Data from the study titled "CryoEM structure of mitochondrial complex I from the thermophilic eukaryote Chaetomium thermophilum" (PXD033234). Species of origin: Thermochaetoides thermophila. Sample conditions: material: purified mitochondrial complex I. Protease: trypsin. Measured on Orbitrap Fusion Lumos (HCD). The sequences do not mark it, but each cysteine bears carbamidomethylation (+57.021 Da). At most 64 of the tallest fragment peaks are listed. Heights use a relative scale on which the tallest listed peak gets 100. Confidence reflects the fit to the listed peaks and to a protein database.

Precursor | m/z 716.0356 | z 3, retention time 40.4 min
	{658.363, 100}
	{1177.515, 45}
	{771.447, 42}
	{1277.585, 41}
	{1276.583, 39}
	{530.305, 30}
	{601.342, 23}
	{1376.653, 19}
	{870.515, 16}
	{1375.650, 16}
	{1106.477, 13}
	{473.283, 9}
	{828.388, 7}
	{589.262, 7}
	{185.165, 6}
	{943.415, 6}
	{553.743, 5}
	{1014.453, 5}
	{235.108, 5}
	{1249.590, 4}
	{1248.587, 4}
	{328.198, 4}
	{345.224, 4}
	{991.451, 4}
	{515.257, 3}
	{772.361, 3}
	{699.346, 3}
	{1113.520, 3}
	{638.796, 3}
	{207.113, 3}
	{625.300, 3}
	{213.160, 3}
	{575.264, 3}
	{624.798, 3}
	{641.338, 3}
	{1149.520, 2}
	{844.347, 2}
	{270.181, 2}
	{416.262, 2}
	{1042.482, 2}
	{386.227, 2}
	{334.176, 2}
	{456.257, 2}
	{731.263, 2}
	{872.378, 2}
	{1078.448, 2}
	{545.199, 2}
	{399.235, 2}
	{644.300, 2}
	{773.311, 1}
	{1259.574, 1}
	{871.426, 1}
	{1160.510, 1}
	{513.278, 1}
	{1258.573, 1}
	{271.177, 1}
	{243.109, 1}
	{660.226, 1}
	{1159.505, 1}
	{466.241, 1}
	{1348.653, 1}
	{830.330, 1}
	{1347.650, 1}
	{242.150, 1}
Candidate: YAVIDHEYDAVVIGAGGAGLR (confident, 99%)
Modifications: none
Elemental formula: C96H148N26O30
Theoretical neutral mass: 2145.0855 Da
Precursor error: -0.2 ppm
Backbone bonds with an ion: 15 of 20
Protein match: Succinate dehydrogenase [ubiquinone] flavoprotein subunit, mitochondrial (CTHT_0057970, G0SCP6)
Organism: Chaetomium thermophilum
Observed mass: 2145.085 Da
Order not shown by the fragments: Y1-A2, I4-H6, G19-R21
Peak assignments: 658.36 = y8, 1177.52 = b10, 771.45 = y9, 1277.59 = b11 isotope, 1276.58 = b11, 530.31 = y6, 601.34 = y7, 1376.65 = b12 isotope, 870.52 = y10, 1375.65 = b12, 1106.48 = b9, 473.28 = y5, 828.39 = b7, 589.26 = b10++, 185.17 = VI-CO internal, 553.74 = b9++, 235.11 = b2, 1249.59 = a11 isotope, 1248.59 = a11, 328.20 = y3-NH3, 345.22 = y3, 991.45 = b8, 699.35 = b6, 638.80 = b11++, 207.11 = a2, 213.16 = VI internal, 641.34 = y8-NH3, 1149.52 = a10, 270.18 = AVV internal, 416.26 = y4, 386.23 = y9++, 334.18 = b3, 456.26 = y5-NH3, 545.20 = DHEY internal, 399.24 = y4-NH3, 1259.57 = b11-H2O isotope, 1160.51 = b10-H2O isotope, 513.28 = y6-NH3, 1258.57 = b11-H2O, 271.18 = y2-NH3, 243.11 = GAGG internal, 1159.51 = b10-H2O, 1348.65 = a12 isotope, 1347.65 = a12, 242.15 = IGA internal
Looks chimeric with: TKEDAIAFAEKQGYEYFVQEPNER, charge 4, m/z 716.34; its peaks: 515.26 = y4, 644.30 = y5, 772.36 = y6, 871.43 = y7